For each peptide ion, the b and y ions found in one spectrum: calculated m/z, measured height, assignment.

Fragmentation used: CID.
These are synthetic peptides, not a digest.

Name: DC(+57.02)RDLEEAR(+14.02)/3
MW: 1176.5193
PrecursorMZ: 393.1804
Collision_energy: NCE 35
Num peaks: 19
189.135 230 y1
195.111 20 y3^2
259.632 90 y4^2
260.172 669 y2
274.100 140 b4^2
276.065 90 b2
316.174 999 y5^2
330.642 460 b5^2
389.214 270 y3
432.166 60 b3
451.738 330 y7^2
459.685 180 b7^2
495.203 20 b8^2
518.257 639 y4
531.753 30 y8^2
547.193 230 b4
631.341 30 y5
660.277 240 b5
789.320 50 b6

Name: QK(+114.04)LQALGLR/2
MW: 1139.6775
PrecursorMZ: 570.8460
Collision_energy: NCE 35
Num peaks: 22
175.119 180 y1
265.176 10 y5^2
288.203 140 y2
329.206 30 y6^2
342.195 50 b5^2
345.224 999 y3
371.204 120 b2
385.748 60 y7^2
398.737 40 b6^2
427.248 40 b7^2
458.309 430 y4
484.288 150 b3
506.817 190 y8^2
529.346 689 y5
612.346 80 b4
657.404 559 y6
683.383 60 b5
770.488 579 y7
796.468 70 b6
853.489 20 b7
966.573 80 b8
1012.626 80 y8

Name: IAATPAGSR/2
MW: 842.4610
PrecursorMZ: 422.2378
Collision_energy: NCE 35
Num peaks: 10
185.128 369 b2
244.135 61 y5^2
256.166 123 b3
294.659 15 y6^2
330.177 31 y7^2
357.213 507 b4
487.262 983 y5
588.310 261 y6
659.347 999 y7
730.384 108 y8